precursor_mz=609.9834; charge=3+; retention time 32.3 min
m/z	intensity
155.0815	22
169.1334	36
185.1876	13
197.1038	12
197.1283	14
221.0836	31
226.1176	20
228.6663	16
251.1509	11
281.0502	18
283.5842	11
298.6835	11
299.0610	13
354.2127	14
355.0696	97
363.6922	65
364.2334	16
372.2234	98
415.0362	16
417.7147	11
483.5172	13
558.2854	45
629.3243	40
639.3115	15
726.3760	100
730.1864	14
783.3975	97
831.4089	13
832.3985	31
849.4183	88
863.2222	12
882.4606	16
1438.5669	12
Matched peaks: 372.22 y4; 558.29 y6; 629.32 y7; 726.38 y8; 363.69 y8 2+; 783.40 y9; 882.46 y10; 155.08 b2; 849.42 b10; 354.21 y4-H2O; 831.41 b10-H2O; 832.40 b10-NH3; 169.13 int. PV-CO; 197.13 int. PV; 226.12 int. PQ
Interpretation: GPQGPQGVAGPVGPAGEPGAK, probability 90%
Mods: none; Error: +0.5 ppm; Measured neutral mass: 1826.928 Da

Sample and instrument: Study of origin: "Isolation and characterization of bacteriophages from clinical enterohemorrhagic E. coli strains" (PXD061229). Eight temperate bacteriophages isolated from clinical enterohemorrhagic E. coli isolates were characterized by genome sequencing, electron microscopy and receptor identification. Proteomics of CsCl-purified phage particles confirmed which predicted phage proteins are present in the virions. Each run is one purified phage. Sample details: organism: Escherichia phage; strain: phi296; material: CsCl-purified phage particles; shiga toxin gene: absent. The proteins had been digested by trypsin. For these measurements the instrument was Orbitrap Fusion Lumos and fragmentation was done by HCD.